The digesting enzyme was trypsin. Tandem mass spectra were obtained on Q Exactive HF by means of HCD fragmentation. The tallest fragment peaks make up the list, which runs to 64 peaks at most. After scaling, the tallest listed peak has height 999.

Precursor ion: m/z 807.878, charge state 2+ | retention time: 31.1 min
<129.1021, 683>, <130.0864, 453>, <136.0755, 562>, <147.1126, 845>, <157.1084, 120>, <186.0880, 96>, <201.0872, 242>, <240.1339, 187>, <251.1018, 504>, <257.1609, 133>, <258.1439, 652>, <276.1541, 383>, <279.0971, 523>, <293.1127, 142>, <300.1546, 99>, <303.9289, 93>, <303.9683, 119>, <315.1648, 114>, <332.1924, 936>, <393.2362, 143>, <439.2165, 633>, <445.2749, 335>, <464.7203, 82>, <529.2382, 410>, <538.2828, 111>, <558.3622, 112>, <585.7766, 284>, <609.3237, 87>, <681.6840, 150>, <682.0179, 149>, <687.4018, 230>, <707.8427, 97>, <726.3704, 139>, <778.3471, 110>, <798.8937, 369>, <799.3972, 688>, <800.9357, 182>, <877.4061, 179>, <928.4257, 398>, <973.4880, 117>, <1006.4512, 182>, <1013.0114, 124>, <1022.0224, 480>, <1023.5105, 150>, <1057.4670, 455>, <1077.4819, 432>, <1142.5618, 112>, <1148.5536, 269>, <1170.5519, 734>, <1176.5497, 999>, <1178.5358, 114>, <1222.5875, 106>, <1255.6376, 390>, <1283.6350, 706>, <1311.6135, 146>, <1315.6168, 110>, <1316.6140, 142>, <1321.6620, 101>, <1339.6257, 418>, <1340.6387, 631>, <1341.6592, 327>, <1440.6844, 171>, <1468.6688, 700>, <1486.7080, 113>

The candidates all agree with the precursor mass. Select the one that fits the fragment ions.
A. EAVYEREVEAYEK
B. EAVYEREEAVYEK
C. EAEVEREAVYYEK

Answer: B
Series b and y, matched ions: 12 for A, 16 for B and 8 for C.

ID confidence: good
Explained peaks: {"1176.55": "b10", "147.11": "y1", "1468.67": "b12", "129.10": "y1-H2O", "258.14": "y2-H2O", "439.22": "y3", "1340.64": "b11 isotope", "136.08": "imm Y", "130.09": "y1-NH3", "1077.48": "b9", "1339.63": "b11", "276.15": "y2", "1148.55": "a10", "201.09": "b2", "1006.45": "b8", "877.41": "b7", "1023.51": "y8", "1311.61": "a11", "1316.61": "y10 isotope", "538.28": "y4", "1315.62": "y10", "300.15": "b3", "707.84": "y11++", "609.32": "y5"}
Probable second peptide in the scan: RHVFGESDELIGQK, 2+, precursor 807.92. Ions: y3 332.19, b3 393.24, y4 445.27, y5 558.36, y6 687.40, b6 726.37, b8 928.43, b9 1057.47, b10 1170.55, y11 1222.59, b11 1283.64, y12 1321.66